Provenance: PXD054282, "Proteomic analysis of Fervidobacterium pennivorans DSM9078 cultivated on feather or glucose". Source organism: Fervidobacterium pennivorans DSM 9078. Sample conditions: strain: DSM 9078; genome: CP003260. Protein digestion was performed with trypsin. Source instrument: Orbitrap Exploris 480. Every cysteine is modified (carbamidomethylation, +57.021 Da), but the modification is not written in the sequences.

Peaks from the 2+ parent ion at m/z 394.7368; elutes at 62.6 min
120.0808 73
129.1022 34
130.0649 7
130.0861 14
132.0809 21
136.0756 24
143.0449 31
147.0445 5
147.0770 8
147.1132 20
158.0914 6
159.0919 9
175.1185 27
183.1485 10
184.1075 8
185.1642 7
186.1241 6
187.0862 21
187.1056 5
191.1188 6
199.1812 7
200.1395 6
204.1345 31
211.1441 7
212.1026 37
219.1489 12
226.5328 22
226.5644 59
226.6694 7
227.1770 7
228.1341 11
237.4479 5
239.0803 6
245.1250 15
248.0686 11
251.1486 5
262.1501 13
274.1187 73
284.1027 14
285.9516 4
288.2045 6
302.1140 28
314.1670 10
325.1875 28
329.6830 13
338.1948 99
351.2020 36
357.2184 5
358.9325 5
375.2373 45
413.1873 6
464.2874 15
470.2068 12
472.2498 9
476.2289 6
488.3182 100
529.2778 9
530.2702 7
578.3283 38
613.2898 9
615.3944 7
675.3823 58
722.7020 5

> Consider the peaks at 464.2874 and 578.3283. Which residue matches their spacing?
A difference of 114.0409 is observed; it matches asparagine (N), residue mass 114.0429.

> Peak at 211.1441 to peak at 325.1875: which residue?
The two peaks differ by 114.0434; this matches asparagine (N), residue mass 114.0429.

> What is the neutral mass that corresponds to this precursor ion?
787.459 Da = 2 × (m/z − 1.00728).

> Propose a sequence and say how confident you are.
LPNLFGK (confidence 0.99)

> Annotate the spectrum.
338.1948 = y6^2, 120.0808 = immonium F, 675.3823 = y6, 578.3283 = y5, 351.2020 = y3, 129.1022 = y1-H2O, 204.1345 = y2, 325.1875 = b3, 147.1132 = y1, 464.2874 = y4, 130.0861 = y1-NH3, 329.6830 = y6-NH3^2, 183.1485 = a2, 529.2778 = internal PNLFG, 211.1441 = b2, 186.1241 = y2-H2O, 187.1056 = y2-NH3

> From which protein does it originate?
WxcM-like protein,NAD dependent epimerase/dehydratase family protein (Ferpe_0105, H9U9S4), residues 130 to 136.